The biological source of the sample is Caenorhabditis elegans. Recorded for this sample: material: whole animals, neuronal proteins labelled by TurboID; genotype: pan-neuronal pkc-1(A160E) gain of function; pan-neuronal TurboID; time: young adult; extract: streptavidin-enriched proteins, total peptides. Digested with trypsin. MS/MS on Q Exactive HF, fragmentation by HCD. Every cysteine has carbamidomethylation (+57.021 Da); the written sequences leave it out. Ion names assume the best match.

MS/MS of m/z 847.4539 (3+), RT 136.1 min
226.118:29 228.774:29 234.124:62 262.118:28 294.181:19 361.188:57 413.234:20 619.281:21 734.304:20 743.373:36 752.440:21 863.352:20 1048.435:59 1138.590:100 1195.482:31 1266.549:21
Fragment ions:
226.118  PQ internal
234.124  a(2)
262.118  b(2)
294.181  y(2)
361.188  b(3)
743.373  y(7)
1138.590  y(11)
Candidate: NFVTISSPLTTQLPQAVGSAYAFK 60%; else none of these 40%
Precursor neutral mass: 2539.340 Da
Apparently also in the isolation window: EAVLLAVSCDAFAFGQEDTNNDR [z=3] - y(5) 619.281, y(6) 734.304, y(7) 863.352, y(9) 1048.435